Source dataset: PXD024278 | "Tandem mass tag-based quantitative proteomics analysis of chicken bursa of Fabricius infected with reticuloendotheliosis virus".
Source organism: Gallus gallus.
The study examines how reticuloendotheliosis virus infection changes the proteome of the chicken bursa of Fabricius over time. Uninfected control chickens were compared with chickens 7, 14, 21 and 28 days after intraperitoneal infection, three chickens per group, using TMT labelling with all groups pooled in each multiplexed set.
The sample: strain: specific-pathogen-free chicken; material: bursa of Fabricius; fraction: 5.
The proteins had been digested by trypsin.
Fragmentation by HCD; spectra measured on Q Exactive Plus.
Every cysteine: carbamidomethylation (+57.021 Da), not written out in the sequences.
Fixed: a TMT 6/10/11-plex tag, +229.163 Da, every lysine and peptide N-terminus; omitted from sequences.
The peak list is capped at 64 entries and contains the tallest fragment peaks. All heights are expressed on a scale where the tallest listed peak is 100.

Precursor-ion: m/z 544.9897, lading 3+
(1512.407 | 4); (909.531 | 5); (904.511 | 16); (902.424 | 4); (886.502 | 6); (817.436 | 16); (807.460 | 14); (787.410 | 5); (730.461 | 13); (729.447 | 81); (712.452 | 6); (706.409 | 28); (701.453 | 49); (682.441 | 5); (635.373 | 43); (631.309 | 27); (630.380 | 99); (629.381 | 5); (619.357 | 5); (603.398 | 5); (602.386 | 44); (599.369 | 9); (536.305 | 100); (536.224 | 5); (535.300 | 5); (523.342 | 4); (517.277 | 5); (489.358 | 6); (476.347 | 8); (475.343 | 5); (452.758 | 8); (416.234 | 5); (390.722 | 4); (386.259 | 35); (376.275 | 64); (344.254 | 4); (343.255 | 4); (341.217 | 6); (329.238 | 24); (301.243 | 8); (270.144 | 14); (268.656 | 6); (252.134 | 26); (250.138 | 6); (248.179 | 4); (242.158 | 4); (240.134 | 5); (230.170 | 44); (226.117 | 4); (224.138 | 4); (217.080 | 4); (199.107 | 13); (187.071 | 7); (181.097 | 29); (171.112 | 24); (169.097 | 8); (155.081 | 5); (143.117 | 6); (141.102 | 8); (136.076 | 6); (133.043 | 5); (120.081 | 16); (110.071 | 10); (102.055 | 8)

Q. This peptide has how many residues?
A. Residue count: 11.

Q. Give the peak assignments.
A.
536.305: y2
630.380: b4
729.447: b5
376.275: y1
701.453: a5
602.386: a4
230.170: whole tag
635.373: y3
386.259: b2
181.097: int. PT-H2O
706.409: y4
252.134: int. PTA-H2O
171.112: int. AV
329.238: b1
120.081: imm. F
904.511: y6
807.460: y5
270.144: int. PTA
199.107: int. PT
301.243: a1
452.758: y6 2+
886.502: y6-H2O
143.117: int. AV-CO
268.656: y2 2+
155.081: int. GP
909.531: b7-H2O
133.043: imm. C(cam)

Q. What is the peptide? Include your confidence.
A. VGPFVPTAVCK, 99%

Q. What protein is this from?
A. Secreted phosphoprotein 24 (SPP2, Q710A0), residues 107 to 117; it is shared, with other genes numbering 1.

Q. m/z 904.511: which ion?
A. The identity of the m/z 904.511 peak is y6: the last 6 residues (PTAVCK), charge 1+.

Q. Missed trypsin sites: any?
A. The peptide contains none.